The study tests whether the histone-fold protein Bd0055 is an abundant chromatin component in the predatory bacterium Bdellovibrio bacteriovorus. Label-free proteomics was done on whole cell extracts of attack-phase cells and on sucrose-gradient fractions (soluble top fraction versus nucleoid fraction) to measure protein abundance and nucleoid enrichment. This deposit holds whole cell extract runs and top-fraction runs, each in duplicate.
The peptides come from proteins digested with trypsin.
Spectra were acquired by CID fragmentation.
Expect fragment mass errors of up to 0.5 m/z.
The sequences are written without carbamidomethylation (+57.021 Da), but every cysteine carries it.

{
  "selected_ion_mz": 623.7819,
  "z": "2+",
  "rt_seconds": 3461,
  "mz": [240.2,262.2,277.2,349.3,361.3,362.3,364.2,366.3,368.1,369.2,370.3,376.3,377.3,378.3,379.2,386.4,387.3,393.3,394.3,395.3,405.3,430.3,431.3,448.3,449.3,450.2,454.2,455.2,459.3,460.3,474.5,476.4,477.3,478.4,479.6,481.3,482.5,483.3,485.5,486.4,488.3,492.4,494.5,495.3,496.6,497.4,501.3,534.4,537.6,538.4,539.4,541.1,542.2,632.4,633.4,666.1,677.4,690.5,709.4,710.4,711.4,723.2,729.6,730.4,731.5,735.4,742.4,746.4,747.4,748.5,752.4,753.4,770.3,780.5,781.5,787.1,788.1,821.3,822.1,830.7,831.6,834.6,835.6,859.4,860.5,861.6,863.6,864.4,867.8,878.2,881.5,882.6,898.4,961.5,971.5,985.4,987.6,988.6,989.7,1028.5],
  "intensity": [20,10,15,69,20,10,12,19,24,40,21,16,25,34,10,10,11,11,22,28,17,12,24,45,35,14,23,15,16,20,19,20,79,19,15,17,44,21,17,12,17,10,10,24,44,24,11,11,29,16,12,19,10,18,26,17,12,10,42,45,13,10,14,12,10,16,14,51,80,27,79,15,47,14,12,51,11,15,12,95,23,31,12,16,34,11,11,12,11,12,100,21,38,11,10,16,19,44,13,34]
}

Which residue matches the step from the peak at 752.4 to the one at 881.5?
Gap: 129.1 | Match: glutamate (E) | Residue mass: 129.0

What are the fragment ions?
y2 +SR 262.2; y3 +S 349.3; y4 +Q 477.3; y6 +QF 752.4; y7 +E 881.5; y8 +M[Oxidation] 1028.5; b3 +AFM[Oxidation] 366.3; b4 +E 495.3; b6 +QF 770.3; b7 +Q 898.4; b8 +S 985.4; y4-NH3 460.3; y6-NH3 735.4; y7-NH3 864.4; y4 13C 478.4; y6 13C 753.4; y7 13C 882.6

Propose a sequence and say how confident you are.
AFM[Oxidation]EQFQSSR
Confidence: very high, 99%
Close rivals: none

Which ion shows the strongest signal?
At m/z 881.5 the ion is y7, which denotes the last 7 residues (EQFQSSR), charge 1+.

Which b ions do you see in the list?
b3, b4, b6, b7 and b8.

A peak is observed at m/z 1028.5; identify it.
What appears at m/z 1028.5 is y8, namely the last 8 residues (MEQFQSSR), charge 1+.

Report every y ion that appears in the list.
y2, y3, y4, y6, y7 and y8.